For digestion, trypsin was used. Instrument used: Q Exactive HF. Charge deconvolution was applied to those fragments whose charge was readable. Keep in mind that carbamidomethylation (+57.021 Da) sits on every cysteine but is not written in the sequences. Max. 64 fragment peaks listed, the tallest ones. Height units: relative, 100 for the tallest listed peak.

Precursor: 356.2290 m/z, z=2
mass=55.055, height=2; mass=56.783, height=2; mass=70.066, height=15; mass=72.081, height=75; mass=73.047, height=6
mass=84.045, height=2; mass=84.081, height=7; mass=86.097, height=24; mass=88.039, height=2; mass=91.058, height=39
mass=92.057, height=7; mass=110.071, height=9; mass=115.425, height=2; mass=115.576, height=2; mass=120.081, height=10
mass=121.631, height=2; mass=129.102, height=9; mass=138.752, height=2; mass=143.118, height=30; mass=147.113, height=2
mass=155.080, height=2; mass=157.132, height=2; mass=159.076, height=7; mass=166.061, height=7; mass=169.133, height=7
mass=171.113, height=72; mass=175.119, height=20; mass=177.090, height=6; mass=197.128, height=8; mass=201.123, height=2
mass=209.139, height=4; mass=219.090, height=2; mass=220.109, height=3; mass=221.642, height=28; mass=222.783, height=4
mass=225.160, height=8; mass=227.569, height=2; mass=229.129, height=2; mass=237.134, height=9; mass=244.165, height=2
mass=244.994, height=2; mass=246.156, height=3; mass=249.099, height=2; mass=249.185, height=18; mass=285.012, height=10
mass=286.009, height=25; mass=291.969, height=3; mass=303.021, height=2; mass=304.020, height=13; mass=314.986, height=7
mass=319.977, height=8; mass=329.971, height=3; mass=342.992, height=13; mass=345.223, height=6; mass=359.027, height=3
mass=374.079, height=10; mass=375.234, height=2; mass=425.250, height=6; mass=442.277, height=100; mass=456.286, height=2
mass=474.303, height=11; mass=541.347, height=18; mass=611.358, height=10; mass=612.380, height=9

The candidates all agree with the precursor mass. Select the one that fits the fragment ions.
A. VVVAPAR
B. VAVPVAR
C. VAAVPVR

VAVPVAR, choice B. The b and y ions that match come to 3 for A, 8 for B and 4 for C.

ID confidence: high
Fragment ions: 70.066 -> immonium P | 72.081 -> immonium V | 143.118 -> a2 | 169.133 -> int(VP-CO) | 171.113 -> b2 | 175.119 -> y1 | 197.128 -> int(VP) | 221.642 -> y4^2+ | 229.129 -> y2-NH3 | 246.156 -> y2 | 345.223 -> y3 | 425.250 -> y4-NH3 | 442.277 -> y4 | 541.347 -> y5 | 612.380 -> y6